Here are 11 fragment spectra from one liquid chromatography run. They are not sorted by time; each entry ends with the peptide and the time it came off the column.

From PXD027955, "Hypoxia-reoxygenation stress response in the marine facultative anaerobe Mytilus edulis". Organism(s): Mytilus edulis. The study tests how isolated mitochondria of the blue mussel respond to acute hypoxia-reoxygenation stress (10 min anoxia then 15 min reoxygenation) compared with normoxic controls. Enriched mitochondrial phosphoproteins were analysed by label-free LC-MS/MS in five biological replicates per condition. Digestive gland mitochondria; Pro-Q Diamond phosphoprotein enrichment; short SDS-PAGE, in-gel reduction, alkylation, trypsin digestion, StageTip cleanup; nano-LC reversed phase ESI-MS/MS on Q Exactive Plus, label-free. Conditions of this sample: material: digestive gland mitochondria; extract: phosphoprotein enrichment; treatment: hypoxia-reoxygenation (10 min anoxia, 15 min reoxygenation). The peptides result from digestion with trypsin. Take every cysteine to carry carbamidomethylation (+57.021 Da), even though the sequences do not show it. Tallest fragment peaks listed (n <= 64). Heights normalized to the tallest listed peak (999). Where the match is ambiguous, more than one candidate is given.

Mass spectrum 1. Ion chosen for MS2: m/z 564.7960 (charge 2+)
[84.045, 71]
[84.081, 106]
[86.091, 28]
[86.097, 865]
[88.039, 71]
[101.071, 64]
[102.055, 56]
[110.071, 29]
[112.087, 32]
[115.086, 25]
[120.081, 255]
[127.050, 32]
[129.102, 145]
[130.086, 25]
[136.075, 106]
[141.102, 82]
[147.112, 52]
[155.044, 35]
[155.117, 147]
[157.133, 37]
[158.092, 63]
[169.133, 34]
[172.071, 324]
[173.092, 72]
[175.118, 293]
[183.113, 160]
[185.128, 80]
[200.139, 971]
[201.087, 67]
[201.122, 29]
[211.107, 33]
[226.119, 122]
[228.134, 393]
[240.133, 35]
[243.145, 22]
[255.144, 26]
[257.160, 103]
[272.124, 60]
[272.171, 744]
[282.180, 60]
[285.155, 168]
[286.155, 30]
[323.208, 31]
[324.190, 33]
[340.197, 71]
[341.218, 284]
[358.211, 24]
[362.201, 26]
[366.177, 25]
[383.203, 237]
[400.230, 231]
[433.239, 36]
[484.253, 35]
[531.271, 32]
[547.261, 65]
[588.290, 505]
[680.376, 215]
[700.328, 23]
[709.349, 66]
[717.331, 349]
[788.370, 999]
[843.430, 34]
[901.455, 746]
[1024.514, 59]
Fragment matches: 175.118 -> y1 +R; 400.230 -> y3 +PQ; 531.271 -> y4 +M; 588.290 -> y5 +G; 717.331 -> y6 +E; 788.370 -> y7 +A; 901.455 -> y8 +L; 228.134 -> b2 +NL; 341.218 -> b3 +L; 158.092 -> y1-NH3; 383.203 -> y3-NH3; 211.107 -> b2-NH3; 323.208 -> b3-H2O; 324.190 -> b3-NH3; 200.139 -> a2; 157.133 -> internal-LA-CO; 173.092 -> internal-AE-CO; 185.128 -> internal-LA; 201.087 -> internal-AE; 226.119 -> internal-PQ; 84.045 -> E-H2O immonium; 86.097 -> L/I immonium; 101.071 -> Q immonium; 102.055 -> E immonium; 112.087 -> R-NH3 immonium
Best hit: NLLAEGMPQR (98%)
Retention time: 65.1 min

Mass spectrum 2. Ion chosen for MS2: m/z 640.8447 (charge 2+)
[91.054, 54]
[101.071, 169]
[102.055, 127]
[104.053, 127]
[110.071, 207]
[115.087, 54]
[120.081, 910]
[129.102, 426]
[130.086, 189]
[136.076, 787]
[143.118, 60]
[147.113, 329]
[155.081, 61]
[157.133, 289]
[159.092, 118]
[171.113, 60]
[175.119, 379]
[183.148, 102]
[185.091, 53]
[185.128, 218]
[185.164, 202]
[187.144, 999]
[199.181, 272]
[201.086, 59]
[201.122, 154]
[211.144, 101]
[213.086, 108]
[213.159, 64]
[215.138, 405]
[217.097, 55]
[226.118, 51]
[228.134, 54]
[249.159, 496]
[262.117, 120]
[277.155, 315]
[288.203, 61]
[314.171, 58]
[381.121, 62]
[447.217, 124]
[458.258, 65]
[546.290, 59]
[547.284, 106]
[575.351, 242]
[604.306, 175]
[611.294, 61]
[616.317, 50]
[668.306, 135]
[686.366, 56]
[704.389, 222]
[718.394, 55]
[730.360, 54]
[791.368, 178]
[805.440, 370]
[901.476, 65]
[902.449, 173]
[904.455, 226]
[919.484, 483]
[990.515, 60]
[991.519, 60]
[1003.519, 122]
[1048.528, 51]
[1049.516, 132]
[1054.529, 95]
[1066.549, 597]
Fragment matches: 175.119 -> y1 +R; 288.203 -> y2 +L; 575.351 -> y5 +SSI; 704.389 -> y6 +E; 805.440 -> y7 +T; 919.484 -> y8 +N; 1066.549 -> y9 +F; 215.138 -> b2 +TL; 901.476 -> y8-H2O; 902.449 -> y8-NH3; 1049.516 -> y9-NH3; 187.144 -> a2; 201.122 -> internal-SI; 262.117 -> internal-FN; 102.055 -> E immonium; 120.081 -> F immonium
Best hit: TLFNTESSILR (99%)
Retention time: 87.1 min

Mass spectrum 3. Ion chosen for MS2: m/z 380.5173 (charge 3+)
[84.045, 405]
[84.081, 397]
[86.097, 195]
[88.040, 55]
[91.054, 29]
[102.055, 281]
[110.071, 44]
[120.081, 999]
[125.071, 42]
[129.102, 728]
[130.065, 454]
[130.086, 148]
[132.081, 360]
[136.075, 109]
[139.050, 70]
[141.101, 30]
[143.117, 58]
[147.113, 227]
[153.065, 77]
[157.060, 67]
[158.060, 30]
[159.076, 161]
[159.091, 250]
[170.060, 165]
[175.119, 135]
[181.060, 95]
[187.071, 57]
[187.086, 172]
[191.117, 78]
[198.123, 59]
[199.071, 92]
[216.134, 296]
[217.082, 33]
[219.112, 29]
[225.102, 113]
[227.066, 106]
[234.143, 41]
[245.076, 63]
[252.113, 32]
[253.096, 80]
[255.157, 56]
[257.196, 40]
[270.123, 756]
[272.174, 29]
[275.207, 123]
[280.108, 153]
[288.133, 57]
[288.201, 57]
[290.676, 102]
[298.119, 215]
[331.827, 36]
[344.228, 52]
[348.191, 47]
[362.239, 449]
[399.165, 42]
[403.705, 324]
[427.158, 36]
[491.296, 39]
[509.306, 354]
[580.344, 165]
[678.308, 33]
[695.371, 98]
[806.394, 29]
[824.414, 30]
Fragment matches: 147.113 -> y1 +K; 275.207 -> y2 +K; 362.239 -> y3 +S; 509.306 -> y4 +F; 255.157 -> y4 2+; 580.344 -> y5 +A; 290.676 -> y5 2+; 695.371 -> y6 +D; 348.191 -> y6 2+; 824.414 -> y7 +E; 129.102 -> y1-H2O; 130.086 -> y1-NH3; 257.196 -> y2-H2O; 344.228 -> y3-H2O; 491.296 -> y4-H2O; 403.705 -> y7-H2O 2+; 298.119 -> b2-H2O; 427.158 -> b3-H2O; 102.055 -> a1; 288.133 -> a2; 159.076 -> internal-DA-CO; 187.071 -> internal-DA; 191.117 -> internal-AF-CO; 198.123 -> internal-SK-H2O; 216.134 -> internal-SK; 217.082 -> internal-ED-CO; 219.112 -> internal-AF; 227.066 -> internal-ED-H2O; 245.076 -> internal-ED; 84.045 -> E-H2O immonium; 84.081 -> K-NH3 immonium; 88.040 -> D immonium; 120.081 -> F immonium; 159.091 -> W immonium
Best hit: EWEDAFSKK (99%)
Retention time: 65.7 min

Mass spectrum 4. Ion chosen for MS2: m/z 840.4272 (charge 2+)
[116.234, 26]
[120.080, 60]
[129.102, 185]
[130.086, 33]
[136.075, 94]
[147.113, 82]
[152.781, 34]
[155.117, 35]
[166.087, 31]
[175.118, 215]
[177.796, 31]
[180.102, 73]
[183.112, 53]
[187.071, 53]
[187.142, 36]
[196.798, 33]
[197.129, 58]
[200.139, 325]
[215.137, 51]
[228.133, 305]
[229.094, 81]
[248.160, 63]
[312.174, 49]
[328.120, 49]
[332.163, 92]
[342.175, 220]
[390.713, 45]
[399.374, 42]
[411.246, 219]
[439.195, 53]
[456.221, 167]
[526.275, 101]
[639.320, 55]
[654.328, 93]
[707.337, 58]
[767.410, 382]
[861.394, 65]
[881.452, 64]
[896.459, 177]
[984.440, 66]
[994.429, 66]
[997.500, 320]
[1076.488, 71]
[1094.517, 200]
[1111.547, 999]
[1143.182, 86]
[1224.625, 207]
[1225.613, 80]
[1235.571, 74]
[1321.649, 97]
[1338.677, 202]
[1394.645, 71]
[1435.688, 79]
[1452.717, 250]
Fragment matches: 175.118 -> y1 +R; 312.174 -> y2 +H; 411.246 -> y3 +V; 526.275 -> y4 +D; 654.328 -> y5 +Q; 767.410 -> y6 +L; 896.459 -> y7 +E; 997.500 -> y8 +T; 1111.547 -> y9 +N; 1224.625 -> y10 +I; 1338.677 -> y11 +N; 1452.717 -> y12 +N; 228.133 -> b2 +NL; 342.175 -> b3 +N; 456.221 -> b4 +N; 1094.517 -> y9-NH3; 1321.649 -> y11-NH3; 1435.688 -> y12-NH3; 439.195 -> b4-NH3; 200.139 -> a2; 229.094 -> internal-NN
Best hit: NLNNINTELQDVHR (99%)
Retention time: 65.4 min

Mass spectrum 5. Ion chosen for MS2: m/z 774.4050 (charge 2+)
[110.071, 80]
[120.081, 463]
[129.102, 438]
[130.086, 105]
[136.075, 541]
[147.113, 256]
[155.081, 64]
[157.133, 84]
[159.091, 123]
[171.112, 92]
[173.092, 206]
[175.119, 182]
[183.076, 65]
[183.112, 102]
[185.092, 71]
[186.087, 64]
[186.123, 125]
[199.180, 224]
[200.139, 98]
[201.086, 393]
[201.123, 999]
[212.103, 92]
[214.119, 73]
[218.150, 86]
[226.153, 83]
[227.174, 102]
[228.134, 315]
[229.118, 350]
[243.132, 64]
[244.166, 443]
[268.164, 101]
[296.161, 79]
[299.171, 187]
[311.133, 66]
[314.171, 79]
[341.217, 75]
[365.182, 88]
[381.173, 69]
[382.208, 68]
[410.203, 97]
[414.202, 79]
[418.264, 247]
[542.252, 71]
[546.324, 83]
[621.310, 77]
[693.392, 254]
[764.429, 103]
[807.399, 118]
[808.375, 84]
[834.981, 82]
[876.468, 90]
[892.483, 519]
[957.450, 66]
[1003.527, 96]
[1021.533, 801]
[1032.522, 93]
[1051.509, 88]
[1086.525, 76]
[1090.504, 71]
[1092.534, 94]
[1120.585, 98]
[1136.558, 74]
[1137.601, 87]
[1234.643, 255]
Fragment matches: 147.113 -> y1 +K; 218.150 -> y2 +A; 418.264 -> y4 +TV; 546.324 -> y5 +Q; 693.392 -> y6 +F; 764.429 -> y7 +A; 892.483 -> y8 +Q; 1021.533 -> y9 +E; 1120.585 -> y10 +V; 1234.643 -> y11 +N; 201.086 -> b2 +EA; 314.171 -> b3 +I; 129.102 -> y1-H2O; 130.086 -> y1-NH3; 200.139 -> y2-H2O; 201.123 -> y2-NH3; 1003.527 -> y9-H2O; 183.076 -> b2-H2O; 296.161 -> b3-H2O; 410.203 -> b4-H2O; 173.092 -> a2; 171.112 -> internal-VA; 186.123 -> internal-NV-CO; 214.119 -> internal-NV; 228.134 -> internal-IN; 229.118 -> internal-VE; 299.171 -> internal-AIN; 120.081 -> F immonium
Best hit: EAINVEQAFQTVAK (99%)
Retention time: 99.5 min

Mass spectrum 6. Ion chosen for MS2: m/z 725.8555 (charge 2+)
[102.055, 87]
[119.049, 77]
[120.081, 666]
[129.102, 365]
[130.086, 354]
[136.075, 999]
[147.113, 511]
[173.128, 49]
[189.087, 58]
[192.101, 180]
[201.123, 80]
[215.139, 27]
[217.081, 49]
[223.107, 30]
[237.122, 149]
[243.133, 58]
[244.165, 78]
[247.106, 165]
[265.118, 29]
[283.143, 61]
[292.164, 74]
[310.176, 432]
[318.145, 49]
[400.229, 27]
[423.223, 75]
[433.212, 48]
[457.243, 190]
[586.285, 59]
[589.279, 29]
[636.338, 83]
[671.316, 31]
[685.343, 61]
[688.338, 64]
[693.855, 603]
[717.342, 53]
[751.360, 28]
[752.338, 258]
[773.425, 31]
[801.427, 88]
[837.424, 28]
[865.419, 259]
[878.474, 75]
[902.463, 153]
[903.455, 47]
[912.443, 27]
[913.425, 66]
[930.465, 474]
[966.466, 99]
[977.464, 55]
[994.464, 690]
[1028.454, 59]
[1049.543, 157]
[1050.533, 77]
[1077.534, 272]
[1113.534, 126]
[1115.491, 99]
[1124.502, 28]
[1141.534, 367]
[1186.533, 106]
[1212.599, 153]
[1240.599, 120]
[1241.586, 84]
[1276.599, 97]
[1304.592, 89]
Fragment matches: 147.113 -> y1 +K; 310.176 -> y2 +Y; 457.243 -> y3 +F; 586.285 -> y4 +E; 589.279 -> b5; 752.338 -> b6 +Y; 865.419 -> b7 +L; 433.212 -> b7 2+; 994.464 -> b8 +E; 1141.534 -> b9 +F; 1304.592 -> b10 +Y; 129.102 -> y1-H2O; 130.086 -> y1-NH3; 292.164 -> y2-H2O; 1276.599 -> y10-H2O; 688.338 -> b6-CH4SO; 801.427 -> b7-CH4SO; 930.465 -> b8-CH4SO; 1077.534 -> b9-CH4SO; 1124.502 -> b9-NH3; 1240.599 -> b10-CH4SO; 837.424 -> a7; 966.466 -> a8; 1113.534 -> a9; 693.855 -> p-CH4SO 2+; 717.342 -> p-NH3 2+; 189.087 -> internal-TS; 215.139 -> internal-LE-CO; 243.133 -> internal-LE; 102.055 -> E immonium; 120.081 -> F immonium; 136.075 -> Y immonium
Best hit: RPM[Oxidation]TSYLEFYK (99%)
Retention time: 66.5 min

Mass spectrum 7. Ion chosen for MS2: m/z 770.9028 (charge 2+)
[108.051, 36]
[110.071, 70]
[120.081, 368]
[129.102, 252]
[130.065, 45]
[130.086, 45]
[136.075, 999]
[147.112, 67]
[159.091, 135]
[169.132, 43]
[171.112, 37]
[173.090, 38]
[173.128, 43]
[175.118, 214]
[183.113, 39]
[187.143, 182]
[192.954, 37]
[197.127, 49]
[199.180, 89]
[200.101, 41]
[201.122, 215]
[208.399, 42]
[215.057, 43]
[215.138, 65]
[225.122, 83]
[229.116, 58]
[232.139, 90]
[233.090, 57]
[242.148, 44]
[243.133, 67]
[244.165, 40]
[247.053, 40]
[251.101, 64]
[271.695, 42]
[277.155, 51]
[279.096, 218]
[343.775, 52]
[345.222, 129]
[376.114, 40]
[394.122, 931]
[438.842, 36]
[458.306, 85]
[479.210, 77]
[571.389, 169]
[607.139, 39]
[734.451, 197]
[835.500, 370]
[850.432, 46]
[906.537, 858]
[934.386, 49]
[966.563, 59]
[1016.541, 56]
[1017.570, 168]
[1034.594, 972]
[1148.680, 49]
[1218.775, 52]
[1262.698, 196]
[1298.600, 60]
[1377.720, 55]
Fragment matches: 175.118 -> y1 +R; 232.139 -> y2 +G; 345.222 -> y3 +L; 458.306 -> y4 +L; 571.389 -> y5 +L; 734.451 -> y6 +Y; 835.500 -> y7 +T; 906.537 -> y8 +A; 1034.594 -> y9 +Q; 1262.698 -> y11 +DI; 1377.720 -> y12 +D; 279.096 -> b2 +YD; 394.122 -> b3 +D; 1017.570 -> y9-NH3; 376.114 -> b3-H2O; 251.101 -> a2; 171.112 -> internal-LG; 173.090 -> internal-AT; 200.101 -> internal-QA; 201.122 -> internal-DI-CO; 229.116 -> internal-DI; 242.148 -> internal-IQ; 277.155 -> internal-YL; 136.075 -> Y immonium
Best hit: YDDIQATYLLLGR (99%)
Retention time: 122.3 min

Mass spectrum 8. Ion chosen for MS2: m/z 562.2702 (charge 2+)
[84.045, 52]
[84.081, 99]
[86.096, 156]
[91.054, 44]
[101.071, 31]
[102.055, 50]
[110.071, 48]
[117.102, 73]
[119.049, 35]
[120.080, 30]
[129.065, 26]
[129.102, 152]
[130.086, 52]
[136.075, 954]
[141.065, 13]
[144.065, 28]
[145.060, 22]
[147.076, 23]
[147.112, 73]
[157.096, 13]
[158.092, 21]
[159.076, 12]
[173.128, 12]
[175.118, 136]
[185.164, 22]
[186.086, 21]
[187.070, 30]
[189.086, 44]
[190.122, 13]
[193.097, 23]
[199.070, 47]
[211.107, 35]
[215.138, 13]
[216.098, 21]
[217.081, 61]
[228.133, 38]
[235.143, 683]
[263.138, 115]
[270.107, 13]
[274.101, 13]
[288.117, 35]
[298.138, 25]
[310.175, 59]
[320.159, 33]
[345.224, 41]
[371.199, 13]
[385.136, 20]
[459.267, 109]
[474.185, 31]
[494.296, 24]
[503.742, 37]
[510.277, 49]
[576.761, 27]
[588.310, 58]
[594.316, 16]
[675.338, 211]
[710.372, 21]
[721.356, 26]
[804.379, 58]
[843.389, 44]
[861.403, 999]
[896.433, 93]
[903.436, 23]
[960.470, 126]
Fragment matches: 175.118 -> y1 +R; 459.267 -> y4 +ANV; 588.310 -> y5 +E; 675.338 -> y6 +S; 804.379 -> y7 +E; 861.403 -> y8 +G; 960.470 -> y9 +V; 263.138 -> b2 +YV; 320.159 -> b3 +G; 158.092 -> y1-NH3; 371.199 -> y3-NH3; 843.389 -> y8-H2O; 235.143 -> a2; 129.102 -> internal-VG-CO; 157.096 -> internal-VG; 159.076 -> internal-GE-CO; 186.086 -> internal-AN; 187.070 -> internal-GE; 189.086 -> internal-ES-CO; 199.070 -> internal-ES-H2O; 217.081 -> internal-ES; 270.107 -> internal-SEA-H2O; 274.101 -> internal-GES; 288.117 -> internal-SEA; 84.045 -> E-H2O immonium; 102.055 -> E immonium; 136.075 -> Y immonium
Best hit: YVGESEANVR (99%)
Retention time: 33.9 min

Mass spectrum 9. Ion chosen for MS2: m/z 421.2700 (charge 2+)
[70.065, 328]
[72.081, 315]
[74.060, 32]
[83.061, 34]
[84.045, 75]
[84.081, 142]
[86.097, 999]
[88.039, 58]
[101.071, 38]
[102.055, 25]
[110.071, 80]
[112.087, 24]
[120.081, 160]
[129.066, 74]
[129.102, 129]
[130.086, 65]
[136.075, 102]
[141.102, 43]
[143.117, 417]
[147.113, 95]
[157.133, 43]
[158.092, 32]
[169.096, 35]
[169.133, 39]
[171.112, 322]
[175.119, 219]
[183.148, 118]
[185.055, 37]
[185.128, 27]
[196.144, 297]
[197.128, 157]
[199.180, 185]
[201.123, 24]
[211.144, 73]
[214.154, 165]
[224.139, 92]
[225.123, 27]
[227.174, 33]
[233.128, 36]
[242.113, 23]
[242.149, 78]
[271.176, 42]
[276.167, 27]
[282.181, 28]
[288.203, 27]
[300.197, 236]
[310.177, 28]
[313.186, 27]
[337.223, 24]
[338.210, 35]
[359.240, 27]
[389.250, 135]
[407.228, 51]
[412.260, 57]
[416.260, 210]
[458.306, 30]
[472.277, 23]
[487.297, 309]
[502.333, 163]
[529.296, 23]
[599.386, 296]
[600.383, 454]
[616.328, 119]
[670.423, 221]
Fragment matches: 175.119 -> y1 +R; 288.203 -> y2 +L; 359.240 -> y3 +A; 416.260 -> y4 +G; 487.297 -> y5 +A; 600.383 -> y6 +L; 242.149 -> b2 +QI; 158.092 -> y1-NH3; 271.176 -> y2-NH3; 224.139 -> b2-H2O; 225.123 -> b2-NH3; 337.223 -> b3-H2O; 338.210 -> b3-NH3; 101.071 -> a1; 214.154 -> a2; 412.260 -> p-H2O 2+; 313.186 -> internal-LAGA; 84.045 -> Q-NH3 immonium; 86.097 -> L/I immonium; 112.087 -> R-NH3 immonium
Best hit: QILAGALR (90%)
Retention time: 52.3 min

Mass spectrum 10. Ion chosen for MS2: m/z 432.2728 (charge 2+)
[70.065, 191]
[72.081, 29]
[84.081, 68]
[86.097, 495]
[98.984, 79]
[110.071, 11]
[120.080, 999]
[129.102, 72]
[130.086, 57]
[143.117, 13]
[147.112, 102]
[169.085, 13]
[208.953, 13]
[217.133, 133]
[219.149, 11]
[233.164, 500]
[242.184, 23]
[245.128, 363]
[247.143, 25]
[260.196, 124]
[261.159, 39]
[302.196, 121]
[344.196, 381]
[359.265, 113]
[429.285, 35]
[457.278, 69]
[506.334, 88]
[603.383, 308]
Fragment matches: 147.112 -> y1 +K; 260.196 -> y2 +L; 359.265 -> y3 +V; 506.334 -> y4 +F; 603.383 -> y5 +P; 302.196 -> y5 2+; 261.159 -> b2 +FL; 129.102 -> y1-H2O; 130.086 -> y1-NH3; 242.184 -> y2-H2O; 233.164 -> a2; 217.133 -> internal-PF-CO; 219.149 -> internal-FV-CO; 245.128 -> internal-PF; 247.143 -> internal-FV; 344.196 -> internal-PFV; 457.278 -> internal-LPFV; 70.065 -> P immonium; 72.081 -> V immonium; 84.081 -> K-NH3 immonium; 86.097 -> L/I immonium; 120.080 -> F immonium
Best hit: FLPFVLK (99%)
Retention time: 101.9 min

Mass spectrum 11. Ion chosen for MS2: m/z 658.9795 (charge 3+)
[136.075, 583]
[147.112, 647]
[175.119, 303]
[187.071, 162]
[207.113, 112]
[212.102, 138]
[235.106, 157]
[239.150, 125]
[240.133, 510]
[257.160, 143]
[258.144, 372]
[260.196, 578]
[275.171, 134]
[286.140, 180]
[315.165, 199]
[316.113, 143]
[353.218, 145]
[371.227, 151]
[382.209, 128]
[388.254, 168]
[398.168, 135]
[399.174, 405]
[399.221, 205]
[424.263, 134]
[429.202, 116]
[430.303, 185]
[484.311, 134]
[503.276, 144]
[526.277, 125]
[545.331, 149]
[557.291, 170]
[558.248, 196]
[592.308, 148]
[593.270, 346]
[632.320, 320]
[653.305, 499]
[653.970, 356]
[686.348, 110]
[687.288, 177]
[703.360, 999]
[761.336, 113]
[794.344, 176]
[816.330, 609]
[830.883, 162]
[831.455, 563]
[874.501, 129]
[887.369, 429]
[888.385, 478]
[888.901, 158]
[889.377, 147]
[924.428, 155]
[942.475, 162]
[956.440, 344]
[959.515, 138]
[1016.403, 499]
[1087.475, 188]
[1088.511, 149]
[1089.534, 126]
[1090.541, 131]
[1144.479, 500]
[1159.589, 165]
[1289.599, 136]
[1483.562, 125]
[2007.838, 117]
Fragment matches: 147.112 -> y1 +K; 275.171 -> y2 +Q; 388.254 -> y3 +L; 503.276 -> y4 +D; 632.320 -> y5 +E; 703.360 -> y6 +A; 831.455 -> y7 +K; 959.515 -> y8 +Q; 1159.589 -> y10 +AE; 830.883 -> y15 2+; 888.385 -> y16 2+ +D; 315.165 -> b3 +KAD; 429.202 -> b5 +GG; 558.248 -> b6 +E; 687.288 -> b7 +E; 816.330 -> b8 +E; 887.369 -> b9 +A; 1016.403 -> b10 +E; 1144.479 -> b11 +Q; 794.344 -> b15 2+; 257.160 -> y2-H2O; 258.144 -> y2-NH3; 371.227 -> y3-NH3; 942.475 -> y8-NH3; 653.305 -> p-NH3 3+; 187.071 -> internal-AD; 316.113 -> internal-GEE
Best hit: KADGGEEEAEQKAEDLQK (99%)
Retention time: 45.6 min